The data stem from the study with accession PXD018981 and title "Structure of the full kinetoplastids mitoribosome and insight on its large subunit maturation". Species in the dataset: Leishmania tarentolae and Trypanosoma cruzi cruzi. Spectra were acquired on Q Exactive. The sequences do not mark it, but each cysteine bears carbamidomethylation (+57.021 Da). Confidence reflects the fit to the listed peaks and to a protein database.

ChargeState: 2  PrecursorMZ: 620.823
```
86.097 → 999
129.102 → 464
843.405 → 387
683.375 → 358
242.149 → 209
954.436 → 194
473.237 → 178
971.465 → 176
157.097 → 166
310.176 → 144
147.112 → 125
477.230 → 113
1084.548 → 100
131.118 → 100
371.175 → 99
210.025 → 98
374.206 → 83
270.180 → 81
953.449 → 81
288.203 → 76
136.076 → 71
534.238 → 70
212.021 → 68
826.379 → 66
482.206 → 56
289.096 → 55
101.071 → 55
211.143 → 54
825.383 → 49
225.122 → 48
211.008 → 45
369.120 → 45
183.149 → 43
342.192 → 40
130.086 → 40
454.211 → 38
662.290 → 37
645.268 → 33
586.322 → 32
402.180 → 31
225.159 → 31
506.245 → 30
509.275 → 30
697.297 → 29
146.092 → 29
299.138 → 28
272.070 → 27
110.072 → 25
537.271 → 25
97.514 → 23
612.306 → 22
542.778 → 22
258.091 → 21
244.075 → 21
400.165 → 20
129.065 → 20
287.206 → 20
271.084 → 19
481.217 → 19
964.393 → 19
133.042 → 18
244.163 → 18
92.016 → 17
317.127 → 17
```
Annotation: 147.112 = y1 +K | 310.176 = y2 +Y | 473.237 = y3 +Y | 586.322 = y4 +L | 683.375 = y5 +P | 342.192 = y5(2+) | 843.405 = y6 +C | 971.465 = y7 +Q | 1084.548 = y8 +I | 542.778 = y8(2+) | 157.097 = b2 +GV | 270.180 = b3 +I | 130.086 = y1-NH3 | 826.379 = y6-NH3 | 954.436 = y7-NH3 | 129.102 = a2 | 612.306 = p-NH3(2+) | 183.149 = int. PL-CO | 211.143 = int. PL | 242.149 = int. IQ | 258.091 = int. CP | 289.096 = int. QC | 371.175 = int. CPL | 374.206 = int. PLY | 402.180 = int. IQC | 534.238 = int. CPLY | 537.271 = int. PLYY | 86.097 = imm L/I | 101.071 = imm Q | 133.042 = imm C(cam) | 136.076 = imm Y
First choice: GVIQCPLYYK
Certainty: 99%
Runners-up: -
Modified residues: only the fixed ones; Chemical formula: C58H89N13O15S; Monoisotopic mass: 1239.6322 Da; Observed mass: 1239.631 Da; Residues whose order the peaks leave open: G1-V2